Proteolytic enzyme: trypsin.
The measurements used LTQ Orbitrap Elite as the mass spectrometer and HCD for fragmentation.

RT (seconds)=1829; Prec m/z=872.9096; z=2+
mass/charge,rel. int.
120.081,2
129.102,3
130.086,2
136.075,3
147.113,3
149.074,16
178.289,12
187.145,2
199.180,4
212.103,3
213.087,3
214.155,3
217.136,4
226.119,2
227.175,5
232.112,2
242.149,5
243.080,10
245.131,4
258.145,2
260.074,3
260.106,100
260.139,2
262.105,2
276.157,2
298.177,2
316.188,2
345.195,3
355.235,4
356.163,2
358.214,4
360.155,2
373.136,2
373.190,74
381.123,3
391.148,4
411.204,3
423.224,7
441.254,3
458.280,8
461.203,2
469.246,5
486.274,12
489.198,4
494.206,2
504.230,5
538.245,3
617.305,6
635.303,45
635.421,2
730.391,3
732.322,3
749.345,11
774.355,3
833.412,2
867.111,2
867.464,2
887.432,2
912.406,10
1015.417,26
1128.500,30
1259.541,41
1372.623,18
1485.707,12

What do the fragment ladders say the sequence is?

The precursor at m/z 872.9096, charge 2+, has a neutral mass of 1743.805 Da.

Beginning at water plus a proton (19.018), read the y ions from the C-terminus:
y1 147.113: +128.095 = K
y2 276.157: +129.044 = E
y3 423.224: +147.067 = F
y4 538.245: +115.021 = D
y5 635.303: +97.058 = P
y6 749.345: +114.042 = N
y7 912.406: +163.061 = Y
y8 1015.417: +103.011 = C
y9 1128.500: +113.083 = L/I
y10 1259.541: +131.041 = M
y11 1372.623: +113.082 = L/I
y12 1485.707: +113.084 = L/I
From the final y ion to the whole peptide (MH+): 259.10 = a gap that could be C(+57.02) + V, or M + Q

b ions read from the N-terminal end; the starting point is a proton (1.007):
b2 260.106: +259.099 = a gap that could be C(+57.02) + V, or M + Q
b3 373.190: +113.084 = L/I
b4 486.274: +113.084 = L/I
b5 617.305: +131.031 = M
b6 730.391: +113.086 = L/I
b7 833.412: +103.021 = C

These singly charged ions give only part of the sequence: <259.099>LLMLCYNPDFEK. L stands for leucine or isoleucine, which have the same mass.

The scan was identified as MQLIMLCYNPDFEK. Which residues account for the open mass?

MQ weighs 259.099, for the gap of 259.099.
Its calculated mass is 1743.803 Da, and the precursor gives 1743.805.

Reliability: 99%
Identified fragments: 120.081: imm F, 129.102: y1-18, 130.086: y1-17, 136.075: imm Y, 147.113: y1, 199.180: int(LI-28), 212.103: int(NP), 213.087: int(PD), 214.155: int(QL-28), 217.136: int(IM-28), 227.175: int(LI), 232.112: a2, 242.149: int(QL), 243.080: b2-17, 245.131: int(IM), 258.145: y2-18, 260.106: b2, 276.157: y2, 345.195: a3, 355.235: int(QLI), 356.163: b3-17, 358.214: int(LIM), 360.155: int(PDF), 373.190: b3, 381.123: int(CYN), 423.224: y3, 458.280: a4, 469.246: b4-17, 486.274: b4, 489.198: int(PDFE), 494.206: int(LCYN), 538.245: y4, 617.305: b5, 635.303: y5, 730.391: b6, 732.322: y6-17, 749.345: y6, 833.412: b7, 912.406: y7, 1015.417: y8, 1128.500: y9, 1259.541: y10, 1372.623: y11, 1485.707: y12